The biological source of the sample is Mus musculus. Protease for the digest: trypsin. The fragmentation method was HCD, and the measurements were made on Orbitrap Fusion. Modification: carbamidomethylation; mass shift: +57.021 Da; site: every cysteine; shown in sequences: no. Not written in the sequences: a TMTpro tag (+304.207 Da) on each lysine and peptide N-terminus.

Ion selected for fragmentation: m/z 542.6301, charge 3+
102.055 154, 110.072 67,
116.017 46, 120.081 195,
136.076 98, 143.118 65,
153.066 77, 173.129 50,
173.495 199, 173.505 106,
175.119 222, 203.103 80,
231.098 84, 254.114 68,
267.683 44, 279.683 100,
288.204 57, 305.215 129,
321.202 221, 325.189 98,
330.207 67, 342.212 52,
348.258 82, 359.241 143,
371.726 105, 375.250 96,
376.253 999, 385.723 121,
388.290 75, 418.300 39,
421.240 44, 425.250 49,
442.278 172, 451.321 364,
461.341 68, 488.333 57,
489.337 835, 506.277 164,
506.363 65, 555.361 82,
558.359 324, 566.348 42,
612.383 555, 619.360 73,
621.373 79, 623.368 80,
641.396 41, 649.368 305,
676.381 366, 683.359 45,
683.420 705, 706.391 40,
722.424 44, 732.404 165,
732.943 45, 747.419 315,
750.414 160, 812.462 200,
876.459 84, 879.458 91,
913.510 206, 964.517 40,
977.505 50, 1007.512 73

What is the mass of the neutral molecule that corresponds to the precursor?
The m/z less the proton mass (1.00728), all multiplied by 3, is 1624.868 Da.

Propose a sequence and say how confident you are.
  AICTEAGLM[Oxidation]ALR, 0.99

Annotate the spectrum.
175.119 y1, 288.204 y2, 359.241 y3, 506.277 y4, 619.360 y5, 676.381 y6, 747.419 y7, 876.459 y8, 977.505 y9, 376.253 b1, 489.337 b2, 649.368 b3, 750.414 b4, 879.458 b5, 1007.512 b7, 342.212 y3-NH3, 442.278 y4-CH4SO, 555.361 y5-CH4SO, 612.383 y6-CH4SO, 683.420 y7-CH4SO, 812.462 y8-CH4SO, 913.510 y9-CH4SO, 732.404 b4-H2O, 348.258 a1, 461.341 a2, 621.373 a3, 722.424 a4, 203.103 internal TE-CO, 231.098 internal TE, 102.055 Imm-E, 305.215 intact tag

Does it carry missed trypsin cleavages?
None were missed.